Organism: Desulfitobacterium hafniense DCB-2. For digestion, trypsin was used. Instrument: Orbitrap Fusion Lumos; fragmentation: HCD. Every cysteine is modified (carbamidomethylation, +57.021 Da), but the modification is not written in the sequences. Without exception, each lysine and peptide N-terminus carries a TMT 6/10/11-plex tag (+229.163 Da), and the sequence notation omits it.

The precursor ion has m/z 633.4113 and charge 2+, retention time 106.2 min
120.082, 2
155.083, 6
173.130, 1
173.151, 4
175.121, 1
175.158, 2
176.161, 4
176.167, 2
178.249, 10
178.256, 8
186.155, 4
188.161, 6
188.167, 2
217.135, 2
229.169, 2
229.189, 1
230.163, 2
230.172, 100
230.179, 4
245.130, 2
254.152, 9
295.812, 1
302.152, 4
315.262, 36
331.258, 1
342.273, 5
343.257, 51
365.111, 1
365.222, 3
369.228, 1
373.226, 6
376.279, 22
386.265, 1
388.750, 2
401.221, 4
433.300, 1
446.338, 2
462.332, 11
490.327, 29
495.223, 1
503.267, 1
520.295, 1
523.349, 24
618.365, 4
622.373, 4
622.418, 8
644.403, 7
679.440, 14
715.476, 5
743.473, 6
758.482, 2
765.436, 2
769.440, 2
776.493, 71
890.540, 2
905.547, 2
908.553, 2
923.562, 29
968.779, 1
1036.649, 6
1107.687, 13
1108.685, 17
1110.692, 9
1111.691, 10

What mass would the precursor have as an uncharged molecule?
1264.808 Da, calculated as (m/z − 1.00728) × 2.

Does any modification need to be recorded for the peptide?
Modifications to report: none.

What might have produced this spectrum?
{"IFPGVFK": 0.99}

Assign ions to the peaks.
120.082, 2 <imm F>
155.083, 6 <PG internal>
173.130, 1 <?>
173.151, 4 <?>
175.121, 1 <?>
175.158, 2 <?>
176.161, 4 <?>
176.167, 2 <?>
178.249, 10 <?>
178.256, 8 <?>
186.155, 4 <?>
188.161, 6 <?>
188.167, 2 <?>
217.135, 2 <FP-CO internal>
229.169, 2 <?>
229.189, 1 <?>
230.163, 2 <?>
230.172, 100 <intact tag>
230.179, 4 <?>
245.130, 2 <FP internal>
254.152, 9 <PGV internal>
295.812, 1 <?>
302.152, 4 <FPG internal>
315.262, 36 <a1>
331.258, 1 <?>
342.273, 5 <?>
343.257, 51 <b1>
365.111, 1 <?>
365.222, 3 <?>
369.228, 1 <?>
373.226, 6 <?>
376.279, 22 <y1>
386.265, 1 <?>
388.750, 2 <y5^2>
401.221, 4 <FPGV internal>
433.300, 1 <?>
446.338, 2 <?>
462.332, 11 <a2>
490.327, 29 <b2>
495.223, 1 <?>
503.267, 1 <?>
520.295, 1 <?>
523.349, 24 <y2>
618.365, 4 <?>
622.373, 4 <?>
622.418, 8 <y3>
644.403, 7 <b4>
679.440, 14 <y4>
715.476, 5 <a5>
743.473, 6 <b5>
758.482, 2 <?>
765.436, 2 <?>
769.440, 2 <?>
776.493, 71 <y5>
890.540, 2 <b6>
905.547, 2 <?>
908.553, 2 <?>
923.562, 29 <y6>
968.779, 1 <?>
1036.649, 6 <?>
1107.687, 13 <?>
1108.685, 17 <?>
1110.692, 9 <?>
1111.691, 10 <?>

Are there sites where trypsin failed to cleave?
None.

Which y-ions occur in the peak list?
y1, y2, y3, y4, y5 and y6.

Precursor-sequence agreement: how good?
The theoretical m/z is 633.4047, which gives an error of +10.4 ppm.